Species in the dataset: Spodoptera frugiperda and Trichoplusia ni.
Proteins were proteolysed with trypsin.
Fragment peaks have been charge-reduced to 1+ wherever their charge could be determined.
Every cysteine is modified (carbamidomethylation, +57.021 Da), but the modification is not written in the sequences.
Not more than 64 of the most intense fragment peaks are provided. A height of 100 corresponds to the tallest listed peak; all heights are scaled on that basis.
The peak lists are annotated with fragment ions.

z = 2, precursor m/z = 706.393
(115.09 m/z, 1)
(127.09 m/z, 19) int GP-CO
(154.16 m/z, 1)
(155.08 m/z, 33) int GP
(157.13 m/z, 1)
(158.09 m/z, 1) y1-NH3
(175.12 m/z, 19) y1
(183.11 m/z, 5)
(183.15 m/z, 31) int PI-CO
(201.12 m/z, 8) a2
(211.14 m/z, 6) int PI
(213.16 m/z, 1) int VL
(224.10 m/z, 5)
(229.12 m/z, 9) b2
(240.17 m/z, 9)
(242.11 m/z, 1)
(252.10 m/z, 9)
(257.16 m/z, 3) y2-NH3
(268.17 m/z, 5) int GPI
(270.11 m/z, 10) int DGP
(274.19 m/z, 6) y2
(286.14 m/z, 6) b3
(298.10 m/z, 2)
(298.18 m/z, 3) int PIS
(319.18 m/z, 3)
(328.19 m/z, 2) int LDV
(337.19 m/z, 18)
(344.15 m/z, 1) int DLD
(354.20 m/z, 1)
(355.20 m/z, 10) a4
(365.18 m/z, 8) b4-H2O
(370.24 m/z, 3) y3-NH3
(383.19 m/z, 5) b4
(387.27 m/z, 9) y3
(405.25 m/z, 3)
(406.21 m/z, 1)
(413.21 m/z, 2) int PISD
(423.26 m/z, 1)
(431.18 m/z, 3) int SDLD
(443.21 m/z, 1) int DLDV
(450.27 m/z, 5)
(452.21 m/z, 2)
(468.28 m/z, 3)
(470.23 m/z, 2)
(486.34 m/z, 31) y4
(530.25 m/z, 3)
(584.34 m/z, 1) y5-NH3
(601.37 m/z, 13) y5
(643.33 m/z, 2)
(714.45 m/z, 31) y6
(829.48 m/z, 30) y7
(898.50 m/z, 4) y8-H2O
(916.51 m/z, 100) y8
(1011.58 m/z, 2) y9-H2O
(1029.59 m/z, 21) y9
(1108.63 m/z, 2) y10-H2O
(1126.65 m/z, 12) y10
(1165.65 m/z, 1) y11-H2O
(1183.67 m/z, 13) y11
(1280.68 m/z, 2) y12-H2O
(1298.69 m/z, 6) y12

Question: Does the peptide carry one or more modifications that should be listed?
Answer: No modification to report.

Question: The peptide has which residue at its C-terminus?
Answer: R (arginine).

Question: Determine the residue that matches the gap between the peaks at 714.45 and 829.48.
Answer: The observed gap, 115.03, agrees with the residue mass of aspartate (D), 115.03.

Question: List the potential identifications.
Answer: LDGPISDLDVLVR [0.99]

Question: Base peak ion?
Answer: The ion y8 accounts for m/z 916.51: the last 8 residues (SDLDVLVR), charge 1+.

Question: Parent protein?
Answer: Carboxylic ester hydrolase (A0A5Q0TZ03, Spodoptera frugiperda), residues 449 to 461 (other genes whose proteins hold it: 2).